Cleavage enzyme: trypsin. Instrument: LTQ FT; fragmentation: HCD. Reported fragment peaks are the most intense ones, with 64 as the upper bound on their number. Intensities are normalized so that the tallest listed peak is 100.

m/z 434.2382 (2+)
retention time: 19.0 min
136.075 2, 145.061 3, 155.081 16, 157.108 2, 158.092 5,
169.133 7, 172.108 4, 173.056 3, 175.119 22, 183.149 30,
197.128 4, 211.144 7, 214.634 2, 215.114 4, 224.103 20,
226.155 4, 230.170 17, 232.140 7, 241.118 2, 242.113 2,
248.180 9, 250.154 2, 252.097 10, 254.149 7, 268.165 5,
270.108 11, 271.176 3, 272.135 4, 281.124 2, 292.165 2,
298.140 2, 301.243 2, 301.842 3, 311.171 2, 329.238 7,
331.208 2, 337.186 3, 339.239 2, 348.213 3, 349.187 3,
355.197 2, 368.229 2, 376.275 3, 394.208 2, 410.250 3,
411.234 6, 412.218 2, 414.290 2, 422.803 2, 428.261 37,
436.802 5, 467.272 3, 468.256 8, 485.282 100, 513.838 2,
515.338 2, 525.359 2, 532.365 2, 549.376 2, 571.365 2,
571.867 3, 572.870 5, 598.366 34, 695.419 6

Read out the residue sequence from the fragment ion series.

The precursor m/z of 434.2382 at charge 2+ translates to a neutral mass of 866.462 Da.

We read the y series from the C-terminus, starting from water plus a proton (19.018):
y1 175.119: +156.101 = R
y2 232.140: +57.021 = G
y3 331.208: +99.068 = V
y4 428.261: +97.053 = P
y5 485.282: +57.021 = G
y6 598.366: +113.084 = L/I
y7 695.419: +97.053 = P
What is left from the last y ion to MH+: 172.05 = a mass that would fit D + G

Reading from the N-terminal end, the b series starts at a proton (1.007):
b2 173.056: +172.049 = a mass that would fit D + G
b3 270.108: +97.052 = P

What the steps support is <gap 172.049>PLGPVGR; they leave the rest open. L is written for L/I.

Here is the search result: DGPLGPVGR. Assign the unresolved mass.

DG accounts for the 172.049 gap (calc. 172.048).
Peptide mass: 866.461 Da (calculated).

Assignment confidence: high, 99%
Assignments: y5 at 485.28, y4 at 428.26, y6 at 598.37, PL-CO internal at 183.15, y1 at 175.12, GP internal at 155.08, b3 at 270.11, b3-H2O at 252.10, y5-NH3 at 468.26, y2 at 232.14, GPV internal at 254.15, PV-CO internal at 169.13, PL internal at 211.14, y7 at 695.42, y4-NH3 at 411.23, GPL internal at 268.17, y1-NH3 at 158.09, y2-NH3 at 215.11, PV internal at 197.13, a2 at 145.06, b2 at 173.06, y4-H2O at 410.25, y7^2 at 348.21, a3 at 242.11, y3 at 331.21, y1-H2O at 157.11, y4^2 at 214.63, GPVG internal at 311.17